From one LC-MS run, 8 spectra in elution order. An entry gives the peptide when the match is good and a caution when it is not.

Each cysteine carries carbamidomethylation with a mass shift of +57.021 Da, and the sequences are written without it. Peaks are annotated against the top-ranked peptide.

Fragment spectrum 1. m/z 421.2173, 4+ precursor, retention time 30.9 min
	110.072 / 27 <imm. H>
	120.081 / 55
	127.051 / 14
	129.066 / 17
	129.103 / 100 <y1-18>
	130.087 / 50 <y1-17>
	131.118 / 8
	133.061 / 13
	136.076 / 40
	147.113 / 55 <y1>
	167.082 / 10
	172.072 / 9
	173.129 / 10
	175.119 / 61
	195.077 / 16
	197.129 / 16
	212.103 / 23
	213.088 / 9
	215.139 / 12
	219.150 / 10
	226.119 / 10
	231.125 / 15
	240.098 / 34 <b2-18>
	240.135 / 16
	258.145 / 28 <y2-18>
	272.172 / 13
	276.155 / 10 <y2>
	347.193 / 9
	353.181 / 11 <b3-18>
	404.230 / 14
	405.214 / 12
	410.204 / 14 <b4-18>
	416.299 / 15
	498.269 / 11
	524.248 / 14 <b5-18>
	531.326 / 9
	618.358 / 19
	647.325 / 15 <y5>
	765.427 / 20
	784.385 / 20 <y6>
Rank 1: QEIGNLDKHEELEK
ID confidence: strong, 90%
Precursor mass error: +4.9 ppm
Backbone bonds with an ion: 4 of 13
Organism: Mus musculus
Another precursor seems to contribute: IQQQFSDLKR/3 at m/z 421.57, with y1 at 175.119; y3 at 416.299; b4 at 498.269; y4 at 531.326; y5 at 618.358; y6 at 765.427

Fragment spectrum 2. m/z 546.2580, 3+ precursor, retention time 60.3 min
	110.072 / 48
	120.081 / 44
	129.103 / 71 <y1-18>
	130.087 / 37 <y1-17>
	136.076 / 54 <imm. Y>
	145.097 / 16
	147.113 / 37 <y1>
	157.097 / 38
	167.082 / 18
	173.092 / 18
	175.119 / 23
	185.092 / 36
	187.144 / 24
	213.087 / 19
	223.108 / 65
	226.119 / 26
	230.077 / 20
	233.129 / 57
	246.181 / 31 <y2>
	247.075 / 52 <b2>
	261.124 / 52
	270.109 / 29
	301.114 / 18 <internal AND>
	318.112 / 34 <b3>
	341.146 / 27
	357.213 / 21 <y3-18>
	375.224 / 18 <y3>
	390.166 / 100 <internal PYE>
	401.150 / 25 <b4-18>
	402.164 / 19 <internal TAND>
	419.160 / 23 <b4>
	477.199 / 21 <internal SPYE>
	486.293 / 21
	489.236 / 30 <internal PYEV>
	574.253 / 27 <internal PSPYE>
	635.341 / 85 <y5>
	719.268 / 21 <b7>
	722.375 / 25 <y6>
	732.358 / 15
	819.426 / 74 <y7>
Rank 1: MDATANDVPSPYEVK
ID confidence: very strong, 99%
Precursor mass error: +4.4 ppm
Backbone bonds with an ion: 10 of 14
Organism: Mus musculus

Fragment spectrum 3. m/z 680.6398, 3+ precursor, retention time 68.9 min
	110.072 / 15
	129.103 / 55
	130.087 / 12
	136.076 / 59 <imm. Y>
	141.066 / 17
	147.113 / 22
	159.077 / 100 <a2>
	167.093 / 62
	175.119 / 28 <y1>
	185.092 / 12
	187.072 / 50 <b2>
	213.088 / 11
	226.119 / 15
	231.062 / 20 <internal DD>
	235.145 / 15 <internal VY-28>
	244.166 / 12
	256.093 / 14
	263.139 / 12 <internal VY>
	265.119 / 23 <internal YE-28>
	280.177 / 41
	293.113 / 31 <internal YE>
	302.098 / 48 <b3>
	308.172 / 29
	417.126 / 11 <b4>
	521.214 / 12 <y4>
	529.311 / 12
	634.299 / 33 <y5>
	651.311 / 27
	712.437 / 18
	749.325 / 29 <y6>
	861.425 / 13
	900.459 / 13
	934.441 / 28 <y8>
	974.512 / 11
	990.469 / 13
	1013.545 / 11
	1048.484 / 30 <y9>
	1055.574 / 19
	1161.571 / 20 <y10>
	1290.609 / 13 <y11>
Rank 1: DADDAVYELNGKDLCGER
ID confidence: very strong, 99%
Precursor mass error: +3.6 ppm
Backbone bonds with an ion: 11 of 17
Organism: Mus musculus

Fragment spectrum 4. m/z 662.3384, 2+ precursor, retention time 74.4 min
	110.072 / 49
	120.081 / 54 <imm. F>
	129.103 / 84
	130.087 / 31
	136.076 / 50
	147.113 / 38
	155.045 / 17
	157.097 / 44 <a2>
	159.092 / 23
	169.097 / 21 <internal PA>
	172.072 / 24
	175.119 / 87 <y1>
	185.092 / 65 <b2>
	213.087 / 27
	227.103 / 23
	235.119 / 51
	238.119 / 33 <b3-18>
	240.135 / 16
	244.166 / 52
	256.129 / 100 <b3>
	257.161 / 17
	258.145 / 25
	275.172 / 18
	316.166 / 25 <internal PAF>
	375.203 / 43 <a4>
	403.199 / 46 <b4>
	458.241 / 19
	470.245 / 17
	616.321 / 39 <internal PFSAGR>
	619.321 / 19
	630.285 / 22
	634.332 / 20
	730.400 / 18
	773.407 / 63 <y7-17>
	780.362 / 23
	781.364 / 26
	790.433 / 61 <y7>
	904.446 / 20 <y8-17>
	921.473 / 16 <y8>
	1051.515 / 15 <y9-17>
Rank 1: SPAFMPFSAGRR
ID confidence: strong, 90%
Precursor mass error: +5.2 ppm
Backbone bonds with an ion: 5 of 11
Organism: Mus musculus

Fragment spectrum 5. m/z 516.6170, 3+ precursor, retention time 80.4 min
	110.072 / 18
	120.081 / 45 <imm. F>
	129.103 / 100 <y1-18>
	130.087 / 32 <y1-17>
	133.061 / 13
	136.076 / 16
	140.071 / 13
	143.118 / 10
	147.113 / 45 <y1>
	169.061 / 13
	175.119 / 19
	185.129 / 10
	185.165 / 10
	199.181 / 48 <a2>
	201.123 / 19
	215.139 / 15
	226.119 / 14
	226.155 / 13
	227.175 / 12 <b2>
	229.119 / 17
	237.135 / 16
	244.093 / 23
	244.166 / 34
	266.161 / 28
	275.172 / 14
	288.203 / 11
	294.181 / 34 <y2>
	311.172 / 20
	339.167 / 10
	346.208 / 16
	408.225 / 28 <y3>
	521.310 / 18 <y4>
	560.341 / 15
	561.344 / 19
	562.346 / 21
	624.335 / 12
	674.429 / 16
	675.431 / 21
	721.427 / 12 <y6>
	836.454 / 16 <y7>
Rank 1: LLDQNKDSLINFK
ID confidence: strong, 90%
Precursor mass error: -4.1 ppm
Backbone bonds with an ion: 7 of 12
Organism: Mus musculus
Another precursor seems to contribute: EGGLLTLAGAK/2 at m/z 515.30, with b3 at 244.093; y3 at 275.172; y4 at 346.208; y6 at 560.341

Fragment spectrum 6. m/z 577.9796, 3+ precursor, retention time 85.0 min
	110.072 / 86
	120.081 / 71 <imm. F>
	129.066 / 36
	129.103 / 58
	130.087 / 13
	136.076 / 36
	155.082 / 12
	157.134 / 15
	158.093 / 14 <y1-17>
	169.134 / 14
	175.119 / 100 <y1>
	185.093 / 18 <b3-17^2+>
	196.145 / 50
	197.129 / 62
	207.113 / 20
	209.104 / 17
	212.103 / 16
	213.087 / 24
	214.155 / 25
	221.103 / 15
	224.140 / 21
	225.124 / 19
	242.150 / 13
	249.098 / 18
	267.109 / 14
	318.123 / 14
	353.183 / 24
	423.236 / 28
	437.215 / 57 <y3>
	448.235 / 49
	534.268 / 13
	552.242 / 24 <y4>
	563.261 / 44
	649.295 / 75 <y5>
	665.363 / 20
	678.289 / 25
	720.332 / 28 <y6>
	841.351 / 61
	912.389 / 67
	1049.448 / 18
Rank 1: QEKRPLFLAPDFDR
ID confidence: strong, 90%
Precursor mass error: +3.8 ppm
Backbone bonds with an ion: 5 of 13
Organism: Mus musculus

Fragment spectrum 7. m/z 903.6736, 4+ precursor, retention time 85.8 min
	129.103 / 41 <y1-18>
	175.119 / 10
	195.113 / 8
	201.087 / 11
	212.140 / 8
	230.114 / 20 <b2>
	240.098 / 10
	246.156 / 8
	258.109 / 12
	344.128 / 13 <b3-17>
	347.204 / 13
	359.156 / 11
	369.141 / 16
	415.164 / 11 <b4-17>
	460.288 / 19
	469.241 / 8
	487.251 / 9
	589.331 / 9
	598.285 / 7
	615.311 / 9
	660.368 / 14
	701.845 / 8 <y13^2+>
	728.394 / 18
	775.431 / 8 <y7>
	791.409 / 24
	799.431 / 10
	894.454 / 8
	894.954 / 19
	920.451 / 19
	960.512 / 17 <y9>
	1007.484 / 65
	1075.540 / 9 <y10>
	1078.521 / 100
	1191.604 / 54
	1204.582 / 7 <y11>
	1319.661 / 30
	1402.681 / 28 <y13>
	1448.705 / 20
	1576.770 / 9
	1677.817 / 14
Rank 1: QTMAEVFEKEQSICAAEEQPTEDGQSDANKIK
ID confidence: weak, 60%
Another precursor seems to contribute: KTQEQLASEMAELTAR/2 at m/z 903.46, with y1 at 175.119; y2 at 246.156; y3 at 347.204; y4 at 460.288; b4 at 487.251; y5 at 589.331; b5 at 615.311; y6 at 660.368; b6 at 728.394; y7 at 791.409; b7 at 799.431; y8 at 920.451; y9 at 1007.484; y10 at 1078.521; y11 at 1191.604; y12 at 1319.661; y13 at 1448.705; y14 at 1576.770; y15 at 1677.817

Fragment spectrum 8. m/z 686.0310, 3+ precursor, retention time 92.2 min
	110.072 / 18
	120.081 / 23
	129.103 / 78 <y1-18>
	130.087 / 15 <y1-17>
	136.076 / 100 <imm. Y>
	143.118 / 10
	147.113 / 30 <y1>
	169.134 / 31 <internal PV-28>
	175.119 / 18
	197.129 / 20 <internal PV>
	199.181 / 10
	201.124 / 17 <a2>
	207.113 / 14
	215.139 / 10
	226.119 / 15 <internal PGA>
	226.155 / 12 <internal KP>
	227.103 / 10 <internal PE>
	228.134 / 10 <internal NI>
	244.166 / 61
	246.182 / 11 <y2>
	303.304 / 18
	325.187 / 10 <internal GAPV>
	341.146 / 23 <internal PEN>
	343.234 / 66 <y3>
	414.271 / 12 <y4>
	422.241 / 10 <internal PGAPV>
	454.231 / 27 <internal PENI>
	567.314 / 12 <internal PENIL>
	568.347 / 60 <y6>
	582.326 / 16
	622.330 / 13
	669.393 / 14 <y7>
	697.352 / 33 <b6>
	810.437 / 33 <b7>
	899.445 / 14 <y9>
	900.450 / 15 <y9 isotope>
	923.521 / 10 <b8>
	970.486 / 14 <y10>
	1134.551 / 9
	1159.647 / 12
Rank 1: DLKPENILYADDTPGAPVK
ID confidence: strong, 90%
Precursor mass error: +9.1 ppm
Backbone bonds with an ion: 11 of 18
Organism: Mus musculus

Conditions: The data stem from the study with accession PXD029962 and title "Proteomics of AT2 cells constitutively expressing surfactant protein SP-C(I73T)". In terms of species, the sample is from Mus musculus. Recorded for this sample: strain: C57BL/6J; material: isolated lung alveolar type 2 cells; genotype: Sftpc I73T knock-in (I73T/CreERT). Proteolysis was carried out with trypsin. Data were collected with HCD fragmentation on Q Exactive HF.